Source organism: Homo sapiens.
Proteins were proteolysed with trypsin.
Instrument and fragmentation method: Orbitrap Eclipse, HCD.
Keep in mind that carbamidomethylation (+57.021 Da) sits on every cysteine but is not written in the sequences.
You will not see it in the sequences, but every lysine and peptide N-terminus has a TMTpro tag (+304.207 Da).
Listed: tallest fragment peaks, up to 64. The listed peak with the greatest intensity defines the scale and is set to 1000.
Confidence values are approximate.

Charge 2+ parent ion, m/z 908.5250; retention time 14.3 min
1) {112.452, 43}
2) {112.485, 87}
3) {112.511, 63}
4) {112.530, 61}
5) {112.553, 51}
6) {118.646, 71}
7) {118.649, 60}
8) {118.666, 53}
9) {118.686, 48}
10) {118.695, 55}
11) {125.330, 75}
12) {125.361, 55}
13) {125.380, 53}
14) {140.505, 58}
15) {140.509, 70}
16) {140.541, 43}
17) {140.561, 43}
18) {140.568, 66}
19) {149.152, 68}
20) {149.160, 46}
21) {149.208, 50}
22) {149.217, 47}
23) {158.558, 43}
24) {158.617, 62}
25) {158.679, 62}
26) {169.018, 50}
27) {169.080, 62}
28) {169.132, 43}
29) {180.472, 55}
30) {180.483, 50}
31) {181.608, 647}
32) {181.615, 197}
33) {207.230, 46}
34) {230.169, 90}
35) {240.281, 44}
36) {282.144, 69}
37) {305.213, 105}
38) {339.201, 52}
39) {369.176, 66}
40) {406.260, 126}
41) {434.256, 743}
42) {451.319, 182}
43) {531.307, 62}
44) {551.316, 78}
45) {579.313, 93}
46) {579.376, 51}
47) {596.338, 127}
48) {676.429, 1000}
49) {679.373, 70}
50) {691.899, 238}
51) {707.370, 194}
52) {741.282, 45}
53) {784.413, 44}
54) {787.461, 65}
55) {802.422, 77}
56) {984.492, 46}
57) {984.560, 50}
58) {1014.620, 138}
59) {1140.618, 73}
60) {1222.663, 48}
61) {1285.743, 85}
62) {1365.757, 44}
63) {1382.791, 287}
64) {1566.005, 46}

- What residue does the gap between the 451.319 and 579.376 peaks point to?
  The residue matching the gap of 128.057 is glutamine (Q), residue mass 128.059.

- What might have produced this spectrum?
  1. EPPSSPLQPQK, probability 0.99

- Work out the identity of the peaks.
  676.429 y3
434.256 b1
1382.791 y10
691.899 y10++
451.319 y1
1014.620 y6
406.260 a1
305.213 tag ion
579.313 int. PPSSPL
1285.743 y9
802.422 b5
1140.618 b8
282.144 int. PPS
369.176 int. PPSS
787.461 y4-NH3
531.307 b2
339.201 int. PLQ
579.376 y2
784.413 b5-H2O